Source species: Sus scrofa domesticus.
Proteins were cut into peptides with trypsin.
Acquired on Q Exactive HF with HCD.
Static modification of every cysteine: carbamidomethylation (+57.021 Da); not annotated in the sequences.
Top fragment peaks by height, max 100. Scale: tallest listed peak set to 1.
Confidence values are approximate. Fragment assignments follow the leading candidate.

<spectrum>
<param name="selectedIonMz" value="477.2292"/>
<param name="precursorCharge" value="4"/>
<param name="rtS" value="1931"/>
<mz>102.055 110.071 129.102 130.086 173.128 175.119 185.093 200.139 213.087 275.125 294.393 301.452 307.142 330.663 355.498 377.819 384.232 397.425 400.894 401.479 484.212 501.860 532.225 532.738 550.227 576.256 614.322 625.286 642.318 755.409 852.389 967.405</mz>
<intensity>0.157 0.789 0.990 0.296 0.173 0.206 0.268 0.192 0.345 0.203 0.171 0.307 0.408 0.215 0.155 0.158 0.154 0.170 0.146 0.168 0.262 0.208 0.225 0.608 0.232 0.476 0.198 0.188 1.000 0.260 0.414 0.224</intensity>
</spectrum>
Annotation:
E immonium	102.055
y1-18	129.102
y1-17	130.086
internal-SP	185.093
a2	200.139
internal-PD	213.087
y2	307.142
y5-18^2+	330.663
y9^3+	355.498
b3	384.232
y8^2+	484.212
y4-18	532.225
y9^2+	532.738
y4	550.227
y10^2+	576.256
a5	614.322
b5-17	625.286
b5	642.318
b6	755.409
y7	852.389
y8	967.405
Putative IDs:
1) NLREEISPDSSKNECK	very strong
Modified residues: only the fixed ones
Molecular formula: C76H128N24O31S
Explained intensity: 73%
Bond coverage: 8 of 15
Residues whose order the peaks leave open: N1-R3, S10-K12, N13-E14, C15-K16